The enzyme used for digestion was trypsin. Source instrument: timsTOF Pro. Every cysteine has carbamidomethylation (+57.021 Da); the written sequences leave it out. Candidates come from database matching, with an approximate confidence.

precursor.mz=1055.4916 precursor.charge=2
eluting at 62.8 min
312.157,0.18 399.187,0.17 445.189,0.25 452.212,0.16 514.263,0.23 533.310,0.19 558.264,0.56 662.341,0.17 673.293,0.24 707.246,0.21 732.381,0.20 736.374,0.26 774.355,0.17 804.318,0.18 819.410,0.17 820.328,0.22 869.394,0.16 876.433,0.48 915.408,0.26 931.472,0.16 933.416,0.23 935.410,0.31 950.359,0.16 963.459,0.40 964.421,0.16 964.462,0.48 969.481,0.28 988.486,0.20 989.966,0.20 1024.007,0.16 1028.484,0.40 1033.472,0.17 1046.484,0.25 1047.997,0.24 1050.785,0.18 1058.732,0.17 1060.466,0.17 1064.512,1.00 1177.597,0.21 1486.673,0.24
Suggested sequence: SLEDIDM(ox)LLTSGSAEGSLQK
Probability: 90%
Mods: oxidation on M7
Formula: C87H148N22O36S
Theoretical neutral mass: 2109.0147 Da
Matched intensity: 54%
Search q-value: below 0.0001
Measured neutral mass: 2108.969 Da
Peak identities: y7 732.38; y8 819.41; y9 876.43; y10 963.46; y11 1064.51; y12 1177.60; b4 445.19; b5 558.26; b6 673.29; b7 820.33; b8 933.42; b9 1046.48; b3-H2O 312.16; b8-H2O 915.41; b9-H2O 1028.48; y10 13C 964.46